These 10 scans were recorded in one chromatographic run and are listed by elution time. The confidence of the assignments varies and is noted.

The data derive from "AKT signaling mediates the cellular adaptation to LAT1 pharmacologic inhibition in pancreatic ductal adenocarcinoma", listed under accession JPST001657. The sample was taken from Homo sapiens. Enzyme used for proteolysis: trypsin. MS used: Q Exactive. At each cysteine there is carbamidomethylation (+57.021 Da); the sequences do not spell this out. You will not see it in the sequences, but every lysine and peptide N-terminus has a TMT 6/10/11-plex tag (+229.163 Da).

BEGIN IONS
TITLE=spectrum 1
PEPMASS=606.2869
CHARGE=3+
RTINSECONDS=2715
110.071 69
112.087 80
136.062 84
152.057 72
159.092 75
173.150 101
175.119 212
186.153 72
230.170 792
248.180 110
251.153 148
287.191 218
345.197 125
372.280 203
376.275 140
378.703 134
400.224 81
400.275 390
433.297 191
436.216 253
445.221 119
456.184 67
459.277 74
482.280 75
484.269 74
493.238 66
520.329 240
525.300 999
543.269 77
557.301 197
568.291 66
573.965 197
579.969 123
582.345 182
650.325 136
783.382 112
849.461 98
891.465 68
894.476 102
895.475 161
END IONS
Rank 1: no peptide assigned

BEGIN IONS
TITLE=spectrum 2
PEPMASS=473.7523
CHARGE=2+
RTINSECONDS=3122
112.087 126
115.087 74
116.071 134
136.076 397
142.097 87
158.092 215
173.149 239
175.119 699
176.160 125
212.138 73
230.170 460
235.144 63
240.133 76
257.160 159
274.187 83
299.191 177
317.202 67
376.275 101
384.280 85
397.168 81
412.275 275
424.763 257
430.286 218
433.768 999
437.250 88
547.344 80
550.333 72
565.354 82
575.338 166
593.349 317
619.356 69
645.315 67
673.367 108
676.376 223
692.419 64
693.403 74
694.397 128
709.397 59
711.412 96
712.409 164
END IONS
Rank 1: unassigned

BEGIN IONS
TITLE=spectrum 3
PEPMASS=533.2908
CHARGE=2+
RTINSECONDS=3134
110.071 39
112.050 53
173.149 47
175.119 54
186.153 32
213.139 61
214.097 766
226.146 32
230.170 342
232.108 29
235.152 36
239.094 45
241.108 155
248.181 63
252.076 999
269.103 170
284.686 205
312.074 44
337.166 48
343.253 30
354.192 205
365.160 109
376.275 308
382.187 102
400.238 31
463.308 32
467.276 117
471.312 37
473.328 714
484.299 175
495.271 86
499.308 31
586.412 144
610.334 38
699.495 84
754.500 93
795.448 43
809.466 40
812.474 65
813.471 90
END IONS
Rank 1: unidentified

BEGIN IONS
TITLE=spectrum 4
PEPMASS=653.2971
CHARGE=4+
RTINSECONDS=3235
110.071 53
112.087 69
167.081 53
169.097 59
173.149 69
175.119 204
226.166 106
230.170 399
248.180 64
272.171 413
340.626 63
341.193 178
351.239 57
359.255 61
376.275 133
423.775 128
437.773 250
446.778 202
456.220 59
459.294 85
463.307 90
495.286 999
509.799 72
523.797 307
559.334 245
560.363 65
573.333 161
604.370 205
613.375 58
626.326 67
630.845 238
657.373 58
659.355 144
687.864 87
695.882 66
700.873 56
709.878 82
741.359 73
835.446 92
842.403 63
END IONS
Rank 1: none found

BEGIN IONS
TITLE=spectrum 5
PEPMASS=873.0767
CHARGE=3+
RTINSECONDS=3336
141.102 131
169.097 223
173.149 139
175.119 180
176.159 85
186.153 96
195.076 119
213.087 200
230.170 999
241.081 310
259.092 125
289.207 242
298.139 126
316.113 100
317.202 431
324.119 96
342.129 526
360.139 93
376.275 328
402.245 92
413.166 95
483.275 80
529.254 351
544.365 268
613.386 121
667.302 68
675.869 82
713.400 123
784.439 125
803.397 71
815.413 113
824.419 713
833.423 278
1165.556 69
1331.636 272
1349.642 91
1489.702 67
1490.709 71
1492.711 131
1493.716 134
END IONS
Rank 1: unidentified

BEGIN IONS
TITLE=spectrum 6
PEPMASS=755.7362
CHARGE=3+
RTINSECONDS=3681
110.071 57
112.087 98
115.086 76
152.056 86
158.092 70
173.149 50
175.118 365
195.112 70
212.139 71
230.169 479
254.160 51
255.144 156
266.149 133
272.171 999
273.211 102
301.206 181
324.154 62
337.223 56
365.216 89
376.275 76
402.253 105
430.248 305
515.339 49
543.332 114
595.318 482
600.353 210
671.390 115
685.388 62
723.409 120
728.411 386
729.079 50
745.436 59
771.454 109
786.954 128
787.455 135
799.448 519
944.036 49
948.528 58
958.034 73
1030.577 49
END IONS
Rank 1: none found

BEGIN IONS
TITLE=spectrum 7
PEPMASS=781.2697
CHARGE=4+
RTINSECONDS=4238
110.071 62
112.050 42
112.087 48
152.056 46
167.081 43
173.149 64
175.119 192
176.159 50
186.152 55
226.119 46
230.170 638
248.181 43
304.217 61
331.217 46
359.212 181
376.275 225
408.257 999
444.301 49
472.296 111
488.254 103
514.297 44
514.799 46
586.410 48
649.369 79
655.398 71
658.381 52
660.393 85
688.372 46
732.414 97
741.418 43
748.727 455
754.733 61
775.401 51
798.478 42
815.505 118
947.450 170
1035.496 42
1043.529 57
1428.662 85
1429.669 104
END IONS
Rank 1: none found

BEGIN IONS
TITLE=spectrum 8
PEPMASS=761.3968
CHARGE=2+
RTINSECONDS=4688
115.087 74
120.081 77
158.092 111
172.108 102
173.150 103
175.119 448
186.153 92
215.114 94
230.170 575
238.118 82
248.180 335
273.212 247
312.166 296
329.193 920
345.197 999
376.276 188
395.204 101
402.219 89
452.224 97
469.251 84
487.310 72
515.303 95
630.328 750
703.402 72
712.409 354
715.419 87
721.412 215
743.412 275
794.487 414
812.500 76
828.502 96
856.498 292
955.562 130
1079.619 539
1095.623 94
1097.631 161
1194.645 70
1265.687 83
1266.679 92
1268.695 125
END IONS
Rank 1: no peptide assigned

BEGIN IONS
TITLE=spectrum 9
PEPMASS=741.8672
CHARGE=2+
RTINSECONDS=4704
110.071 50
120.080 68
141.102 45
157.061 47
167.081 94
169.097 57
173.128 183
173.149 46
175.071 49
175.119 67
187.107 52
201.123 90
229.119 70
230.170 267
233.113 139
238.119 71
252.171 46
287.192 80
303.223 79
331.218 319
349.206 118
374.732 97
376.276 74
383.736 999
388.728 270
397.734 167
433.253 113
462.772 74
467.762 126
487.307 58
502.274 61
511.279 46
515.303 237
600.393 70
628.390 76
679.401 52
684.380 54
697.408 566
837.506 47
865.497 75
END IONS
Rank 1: TPSLS[Phospho]PASSLDV
Conf.: strong, 90%
Marked peaks: tag ion 230.170; y2 233.113; a1 303.223; b1 331.218; a3 487.307; b3 515.303; a4 600.393; b4 628.390; b5-H3PO4 697.408; b7-H3PO4 865.497

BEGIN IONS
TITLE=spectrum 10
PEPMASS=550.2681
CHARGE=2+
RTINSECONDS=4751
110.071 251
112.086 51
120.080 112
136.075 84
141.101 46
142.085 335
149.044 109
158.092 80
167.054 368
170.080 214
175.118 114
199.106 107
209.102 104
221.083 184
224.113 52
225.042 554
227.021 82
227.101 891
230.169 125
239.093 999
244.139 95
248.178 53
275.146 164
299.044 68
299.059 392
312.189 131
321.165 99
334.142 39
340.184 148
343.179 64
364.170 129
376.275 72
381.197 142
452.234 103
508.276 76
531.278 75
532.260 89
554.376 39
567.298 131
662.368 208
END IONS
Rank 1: unassigned